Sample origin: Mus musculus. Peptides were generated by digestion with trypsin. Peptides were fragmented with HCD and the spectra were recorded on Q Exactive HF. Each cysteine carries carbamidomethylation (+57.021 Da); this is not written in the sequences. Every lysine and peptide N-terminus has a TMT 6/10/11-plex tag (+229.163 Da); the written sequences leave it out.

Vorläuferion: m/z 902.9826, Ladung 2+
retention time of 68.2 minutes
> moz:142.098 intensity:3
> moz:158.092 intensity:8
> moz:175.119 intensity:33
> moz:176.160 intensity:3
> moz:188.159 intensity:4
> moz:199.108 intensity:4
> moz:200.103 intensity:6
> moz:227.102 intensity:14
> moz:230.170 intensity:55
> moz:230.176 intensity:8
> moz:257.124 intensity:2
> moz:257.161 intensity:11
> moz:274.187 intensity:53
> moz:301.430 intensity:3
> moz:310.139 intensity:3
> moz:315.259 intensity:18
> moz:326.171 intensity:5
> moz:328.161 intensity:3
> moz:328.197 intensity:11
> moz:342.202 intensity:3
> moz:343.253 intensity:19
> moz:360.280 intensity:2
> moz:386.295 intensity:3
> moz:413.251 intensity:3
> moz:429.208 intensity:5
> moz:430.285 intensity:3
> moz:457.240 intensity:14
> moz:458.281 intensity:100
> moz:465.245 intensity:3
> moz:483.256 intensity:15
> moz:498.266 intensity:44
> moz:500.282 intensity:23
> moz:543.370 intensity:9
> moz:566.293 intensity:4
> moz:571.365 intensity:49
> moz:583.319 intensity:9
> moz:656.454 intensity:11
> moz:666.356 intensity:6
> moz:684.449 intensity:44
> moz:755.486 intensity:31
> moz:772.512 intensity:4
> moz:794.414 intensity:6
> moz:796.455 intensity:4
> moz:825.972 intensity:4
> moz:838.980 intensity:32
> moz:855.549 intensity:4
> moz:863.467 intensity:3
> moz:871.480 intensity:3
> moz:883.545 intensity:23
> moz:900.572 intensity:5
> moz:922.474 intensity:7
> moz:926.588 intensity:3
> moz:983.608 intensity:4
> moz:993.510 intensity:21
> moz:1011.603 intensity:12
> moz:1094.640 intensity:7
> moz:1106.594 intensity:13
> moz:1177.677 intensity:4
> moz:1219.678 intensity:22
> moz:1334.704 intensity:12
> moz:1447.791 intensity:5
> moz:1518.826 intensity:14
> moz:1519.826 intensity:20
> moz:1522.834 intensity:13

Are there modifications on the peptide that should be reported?
Yes, it has oxidation on M8 and oxidation on M9.

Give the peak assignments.
158.092 y1-NH3 | 175.119 y1 | 199.108 int. PE-CO | 200.103 int. AQ | 227.102 int. PE | 230.170 cleaved tag | 257.124 int. QQ | 257.161 y2-NH3 | 274.187 y2 | 315.259 a1 | 326.171 int. PEV | 328.161 int. AQQ | 342.202 int. DLI | 343.253 b1 | 430.285 a2 | 458.281 b2 | 483.256 y4-NH3 | 500.282 y4 | 543.370 a3 | 571.365 b3 | 583.319 y5-CH4SO | 656.454 a4 | 684.449 b4 | 755.486 b5 | 855.549 a6 | 883.545 b6 | 983.608 a7 | 1011.603 b7 | 1094.640 b8-CH4SO

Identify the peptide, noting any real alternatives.
- LDLIAQQM(+15.99)M(+15.99)PEVR, probability 0.99

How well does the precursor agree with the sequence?
Against the calculated m/z of 902.9786, the error is +4.5 ppm.

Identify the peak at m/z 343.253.
m/z 343.253, ion b1, the first residue (L), charge 1+.

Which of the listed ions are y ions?
y1, y2 and y4.

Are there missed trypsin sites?
No.